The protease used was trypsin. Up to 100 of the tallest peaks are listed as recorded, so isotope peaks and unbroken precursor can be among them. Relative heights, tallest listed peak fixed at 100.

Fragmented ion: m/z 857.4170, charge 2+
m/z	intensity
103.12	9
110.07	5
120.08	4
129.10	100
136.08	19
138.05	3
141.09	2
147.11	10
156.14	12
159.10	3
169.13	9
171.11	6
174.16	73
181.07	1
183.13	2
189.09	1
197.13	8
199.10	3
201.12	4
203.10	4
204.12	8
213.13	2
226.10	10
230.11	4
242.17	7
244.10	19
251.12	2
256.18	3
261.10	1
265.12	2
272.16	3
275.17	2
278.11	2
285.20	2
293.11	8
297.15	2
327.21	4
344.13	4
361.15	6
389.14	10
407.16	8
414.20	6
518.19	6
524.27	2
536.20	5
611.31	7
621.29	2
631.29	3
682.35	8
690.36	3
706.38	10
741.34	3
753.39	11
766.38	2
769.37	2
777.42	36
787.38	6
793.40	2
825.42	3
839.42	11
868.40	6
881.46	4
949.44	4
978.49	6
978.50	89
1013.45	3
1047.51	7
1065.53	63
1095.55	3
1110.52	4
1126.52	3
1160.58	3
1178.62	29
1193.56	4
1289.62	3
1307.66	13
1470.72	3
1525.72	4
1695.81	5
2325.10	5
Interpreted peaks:
mz,ion
611.31,y5
682.35,y6 +A
753.39,y7 +A
881.46,y8 +Q
978.50,y9 +P
1065.53,y10 +S
1178.62,y11 +L
1307.66,y12 +E
1470.72,y13 +Y
407.16,b3 +ENY
536.20,b4 +E
256.18,y2-H2O
1047.51,y10-H2O
389.14,b3-H2O
518.19,b4-H2O
297.15,int PQA
136.08,imm Y
Peptide: ENYELSPQAASSYVR (prob. 0.90)
Elemental formula: C74H112N20O27
Theoretical neutral mass: 1712.8006 Da
Share of listed intensity explained: 37%
Bond coverage: 9 of 14